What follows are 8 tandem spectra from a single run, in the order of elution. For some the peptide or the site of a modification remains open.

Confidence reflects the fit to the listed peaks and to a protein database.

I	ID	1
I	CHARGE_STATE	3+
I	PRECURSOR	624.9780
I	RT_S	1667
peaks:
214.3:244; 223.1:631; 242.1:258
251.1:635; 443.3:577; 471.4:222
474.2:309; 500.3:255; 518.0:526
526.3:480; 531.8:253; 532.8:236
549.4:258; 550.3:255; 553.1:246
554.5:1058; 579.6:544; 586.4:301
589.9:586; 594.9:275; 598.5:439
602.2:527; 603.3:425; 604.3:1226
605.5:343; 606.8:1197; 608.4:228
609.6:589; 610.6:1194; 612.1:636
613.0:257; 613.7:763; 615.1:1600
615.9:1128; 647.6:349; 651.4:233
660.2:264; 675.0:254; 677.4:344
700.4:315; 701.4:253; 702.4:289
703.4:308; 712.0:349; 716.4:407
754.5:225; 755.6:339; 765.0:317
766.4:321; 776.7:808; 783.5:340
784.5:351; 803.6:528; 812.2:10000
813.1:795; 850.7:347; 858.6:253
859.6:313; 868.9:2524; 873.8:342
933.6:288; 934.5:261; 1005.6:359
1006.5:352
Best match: HIAEEADRK(+57.02)YEEVAR
Confidence: about even
Could also be: HIAEEAD(+57.02)RKYEEVAR [less likely]
The peaks do not settle the modification site.
Ions assigned (first sequence): 251.1 b2, 474.2 y4, 554.5 y8++ or b9++, 651.4 b6, 712.0 y11++, 776.7 y12++, 812.2 y13++, 868.9 y14++

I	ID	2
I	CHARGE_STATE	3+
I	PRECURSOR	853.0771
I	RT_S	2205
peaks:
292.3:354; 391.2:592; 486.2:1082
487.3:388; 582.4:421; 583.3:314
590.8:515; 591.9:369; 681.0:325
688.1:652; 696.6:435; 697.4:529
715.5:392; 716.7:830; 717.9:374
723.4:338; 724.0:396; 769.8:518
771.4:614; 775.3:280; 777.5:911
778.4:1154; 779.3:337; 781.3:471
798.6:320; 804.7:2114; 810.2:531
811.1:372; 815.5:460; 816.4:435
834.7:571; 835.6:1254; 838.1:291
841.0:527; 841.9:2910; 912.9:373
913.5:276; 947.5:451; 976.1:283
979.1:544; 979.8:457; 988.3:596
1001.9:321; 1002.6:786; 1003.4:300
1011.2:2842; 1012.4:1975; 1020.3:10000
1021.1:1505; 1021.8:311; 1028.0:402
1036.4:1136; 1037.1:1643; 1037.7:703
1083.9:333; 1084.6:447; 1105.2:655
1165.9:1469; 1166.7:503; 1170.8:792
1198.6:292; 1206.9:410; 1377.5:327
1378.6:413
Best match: LNYKPQEEYPDLSKHNN(+0.98)HMAK
Confidence: more likely than not
Could also be: LNYKPQEEYPDLSKHN(+0.98)NHMAK [less likely]
The peaks do not settle the modification site.
Ions assigned (first sequence): 391.2 b3, 486.2 y4, 487.3 y4 13C, 590.8 y10++, 715.5 y6, 777.5 y19+++, 778.4 y13++, 804.7 b20+++, 835.6 y7-NH3, 979.1 b16++, 1002.6 b8, 1003.4 b8 13C, 1011.2 y17-H2O++, 1020.3 y17++, 1036.4 b17++, 1105.2 b18++, 1165.9 y19++, 1377.5 b11

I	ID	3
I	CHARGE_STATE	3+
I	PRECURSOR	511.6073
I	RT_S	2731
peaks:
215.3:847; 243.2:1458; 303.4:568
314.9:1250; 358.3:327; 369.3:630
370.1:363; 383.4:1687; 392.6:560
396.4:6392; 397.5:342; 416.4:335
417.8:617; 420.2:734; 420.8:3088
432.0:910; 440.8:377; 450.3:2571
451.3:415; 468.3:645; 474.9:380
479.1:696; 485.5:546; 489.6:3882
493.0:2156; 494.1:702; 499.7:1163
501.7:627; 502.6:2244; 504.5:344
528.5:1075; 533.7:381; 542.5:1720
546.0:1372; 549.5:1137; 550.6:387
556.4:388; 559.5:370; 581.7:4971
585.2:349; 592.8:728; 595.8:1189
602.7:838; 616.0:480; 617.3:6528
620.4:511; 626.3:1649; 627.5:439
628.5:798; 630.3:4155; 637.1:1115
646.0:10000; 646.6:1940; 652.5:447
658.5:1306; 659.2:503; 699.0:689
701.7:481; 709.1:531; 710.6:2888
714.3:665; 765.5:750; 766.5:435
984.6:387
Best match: IEEALGDK(+57.02)AVFAGR
Confidence: about even
Could also be: IEEALGD(+57.02)KAVFAGR [less likely]
The peaks do not settle the modification site.
Ions assigned (first sequence): 215.3 a2 or y2-NH3, 243.2 b2, 303.4 y3, 450.3 y4, 451.3 y4 13C, 489.6 y9++, 493.0 b9++, 528.5 a5, 542.5 b10++, 546.0 y10++, 549.5 y5, 550.6 y5 13C, 556.4 b5, 581.7 y11++, 616.0 b11++, 620.4 y6, 637.1 y12-H2O++, 646.0 y12++, 710.6 y13++, 984.6 b9

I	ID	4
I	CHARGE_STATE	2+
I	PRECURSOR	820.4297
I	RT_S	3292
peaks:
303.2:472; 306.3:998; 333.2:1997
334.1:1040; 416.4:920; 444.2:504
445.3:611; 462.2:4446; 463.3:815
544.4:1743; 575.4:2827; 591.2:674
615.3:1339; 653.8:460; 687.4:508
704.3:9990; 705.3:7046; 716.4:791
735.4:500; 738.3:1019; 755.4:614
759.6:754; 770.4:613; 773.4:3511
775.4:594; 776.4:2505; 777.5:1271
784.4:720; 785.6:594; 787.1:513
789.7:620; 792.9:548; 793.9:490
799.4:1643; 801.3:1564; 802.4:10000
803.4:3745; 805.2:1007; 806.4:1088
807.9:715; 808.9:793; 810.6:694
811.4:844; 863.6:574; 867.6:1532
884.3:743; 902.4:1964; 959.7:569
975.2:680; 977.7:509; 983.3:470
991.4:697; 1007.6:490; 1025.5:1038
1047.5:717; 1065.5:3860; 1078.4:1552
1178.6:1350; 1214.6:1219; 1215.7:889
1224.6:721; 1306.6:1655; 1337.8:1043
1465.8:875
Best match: (+57.02)-IYQIYEGTAQIQR
Confidence: highly likely
Precursor mass error: +5.0 ppm
Matched intensity: 40%
Cleavages seen: 12 of 12
Ions assigned: 303.2 y2, 306.3 a2, 416.4 y3, 444.2 b3-H2O, 445.3 b3-NH3, 462.2 b3, 463.3 b3 13C, 544.4 y4, 575.4 b4, 615.3 y5, 653.8 y11++, 716.4 y6, 735.4 y12++, 738.3 b5, 755.4 y7-H2O, 773.4 y7, 811.4 parent-H2O++, 867.6 b6, 902.4 y8, 1007.6 b8-H2O, 1025.5 b8, 1047.5 y9-H2O, 1065.5 y9, 1078.4 b9-H2O, 1178.6 y10, 1224.6 b10, 1306.6 y11, 1337.8 b11, 1465.8 b12

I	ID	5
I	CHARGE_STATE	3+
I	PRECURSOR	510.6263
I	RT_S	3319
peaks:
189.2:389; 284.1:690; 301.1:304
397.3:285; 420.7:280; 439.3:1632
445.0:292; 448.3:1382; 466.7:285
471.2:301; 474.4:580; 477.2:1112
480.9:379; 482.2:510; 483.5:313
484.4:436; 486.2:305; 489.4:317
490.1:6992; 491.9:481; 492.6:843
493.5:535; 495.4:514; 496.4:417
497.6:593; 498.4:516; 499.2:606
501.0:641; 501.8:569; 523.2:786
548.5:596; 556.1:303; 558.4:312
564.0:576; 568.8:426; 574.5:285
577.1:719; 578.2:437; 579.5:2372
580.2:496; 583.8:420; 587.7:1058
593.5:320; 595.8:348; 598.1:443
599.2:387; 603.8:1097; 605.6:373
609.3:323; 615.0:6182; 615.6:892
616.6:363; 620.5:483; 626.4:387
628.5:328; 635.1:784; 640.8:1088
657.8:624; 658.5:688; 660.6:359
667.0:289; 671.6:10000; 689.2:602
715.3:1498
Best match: TSIAIDTIINQK(+57.02)R
Confidence: about even
Could also be: TSIAID(+57.02)TIINQKR [less likely]
The peaks do not settle the modification site.
Ions assigned (first sequence): 189.2 b2, 448.3 y11+++, 477.2 y12+++, 486.2 b5, 579.5 y9++, 615.0 y10++, 671.6 y11++, 715.3 y5 or y12++

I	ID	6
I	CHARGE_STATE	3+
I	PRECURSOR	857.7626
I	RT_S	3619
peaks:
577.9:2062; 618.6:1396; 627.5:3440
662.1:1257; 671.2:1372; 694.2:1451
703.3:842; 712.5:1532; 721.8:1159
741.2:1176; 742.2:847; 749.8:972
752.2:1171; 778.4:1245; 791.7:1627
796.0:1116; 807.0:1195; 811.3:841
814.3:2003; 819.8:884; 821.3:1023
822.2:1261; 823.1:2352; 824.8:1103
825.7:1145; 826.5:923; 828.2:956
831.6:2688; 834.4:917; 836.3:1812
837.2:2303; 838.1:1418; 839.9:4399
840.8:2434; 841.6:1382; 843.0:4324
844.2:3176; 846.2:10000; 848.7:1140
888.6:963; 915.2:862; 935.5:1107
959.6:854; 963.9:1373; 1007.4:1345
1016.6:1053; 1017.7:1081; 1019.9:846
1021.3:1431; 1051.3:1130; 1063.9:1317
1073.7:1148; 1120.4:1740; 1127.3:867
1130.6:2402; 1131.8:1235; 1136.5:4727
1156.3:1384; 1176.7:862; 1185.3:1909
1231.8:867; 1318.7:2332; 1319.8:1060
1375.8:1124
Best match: (+57.02)-WNTEDKVSHVSTGGGASLELLEGK
Confidence: less likely
Could also be: WNTEDK(+57.02)VSHVSTGGGASLELLEGK [less likely]; WNTED(+57.02)KVSHVSTGGGASLELLEGK [less likely]; WNTE(+57.02)DKVSHVSTGGGASLELLEGK [less likely]
The peaks do not settle the modification site.
Ions assigned (first sequence): 577.9 b9++, 627.5 b10++, 703.3 b5, 749.8 b13++, 778.4 b14++ or y16++, 807.0 b15++, 831.6 b6, 888.6 y8, 959.6 y9, 1007.4 b19++, 1016.6 y10, 1063.9 b20++, 1073.7 y11, 1120.4 b21++, 1130.6 y12, 1131.8 y12 13C, 1136.5 b9-H2O, 1231.8 y13, 1318.7 y14, 1319.8 y14 13C

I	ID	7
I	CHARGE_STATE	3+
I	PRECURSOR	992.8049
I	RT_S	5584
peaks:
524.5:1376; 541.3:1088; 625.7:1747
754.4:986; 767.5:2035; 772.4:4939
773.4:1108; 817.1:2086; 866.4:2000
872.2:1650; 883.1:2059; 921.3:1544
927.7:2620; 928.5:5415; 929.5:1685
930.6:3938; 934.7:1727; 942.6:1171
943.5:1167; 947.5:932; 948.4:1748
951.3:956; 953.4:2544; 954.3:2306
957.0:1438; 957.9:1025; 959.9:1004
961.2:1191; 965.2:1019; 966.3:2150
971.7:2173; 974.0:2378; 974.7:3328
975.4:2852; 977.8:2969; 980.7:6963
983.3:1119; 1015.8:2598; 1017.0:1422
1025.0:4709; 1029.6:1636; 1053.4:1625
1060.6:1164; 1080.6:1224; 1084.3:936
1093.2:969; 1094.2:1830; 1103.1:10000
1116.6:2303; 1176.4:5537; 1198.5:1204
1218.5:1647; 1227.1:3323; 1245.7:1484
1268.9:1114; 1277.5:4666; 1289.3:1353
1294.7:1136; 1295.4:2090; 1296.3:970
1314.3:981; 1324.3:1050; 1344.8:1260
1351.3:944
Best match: DPTN(+0.98)IKWGEAGAEYVVESTGVFTTM(+15.99)EK
Confidence: less likely
Ions assigned: 754.4 y6-H2O, 767.5 b14++, 772.4 y6, 773.4 y6 13C, 817.1 b15++, 866.4 b16++, 928.5 y8, 929.5 y8 13C, 974.7 b18++, 1025.0 b19++, 1029.6 y9, 1053.4 b20++, 1103.1 b21++, 1116.6 y10, 1176.4 b22++, 1227.1 b23++, 1245.7 y11, 1277.5 b24++, 1344.8 y12, 1351.3 b25++

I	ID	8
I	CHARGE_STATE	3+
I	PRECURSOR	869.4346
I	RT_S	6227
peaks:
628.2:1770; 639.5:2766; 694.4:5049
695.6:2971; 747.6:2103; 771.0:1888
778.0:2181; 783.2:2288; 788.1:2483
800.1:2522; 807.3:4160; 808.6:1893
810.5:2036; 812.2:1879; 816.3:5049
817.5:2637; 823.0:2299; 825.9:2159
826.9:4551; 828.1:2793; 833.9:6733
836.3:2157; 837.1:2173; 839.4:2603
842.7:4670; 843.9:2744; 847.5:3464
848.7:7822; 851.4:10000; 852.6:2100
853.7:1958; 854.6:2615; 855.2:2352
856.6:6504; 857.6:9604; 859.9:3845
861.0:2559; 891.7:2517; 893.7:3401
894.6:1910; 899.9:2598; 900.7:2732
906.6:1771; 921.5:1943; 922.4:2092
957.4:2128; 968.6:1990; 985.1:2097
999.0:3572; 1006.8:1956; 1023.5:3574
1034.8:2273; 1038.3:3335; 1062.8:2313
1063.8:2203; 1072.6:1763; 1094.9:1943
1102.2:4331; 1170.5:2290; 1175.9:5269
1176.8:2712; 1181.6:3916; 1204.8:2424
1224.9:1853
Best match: no peptide assigned

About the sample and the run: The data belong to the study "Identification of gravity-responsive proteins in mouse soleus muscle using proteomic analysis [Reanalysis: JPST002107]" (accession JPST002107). The sample was taken from Mus musculus. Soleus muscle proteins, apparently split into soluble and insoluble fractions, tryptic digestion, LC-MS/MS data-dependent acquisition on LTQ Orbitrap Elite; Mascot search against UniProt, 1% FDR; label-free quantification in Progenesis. The peptides result from digestion with trypsin. For these measurements the instrument was LTQ Orbitrap Elite and fragmentation was done by CID. Fragment tolerance: 0.5 m/z.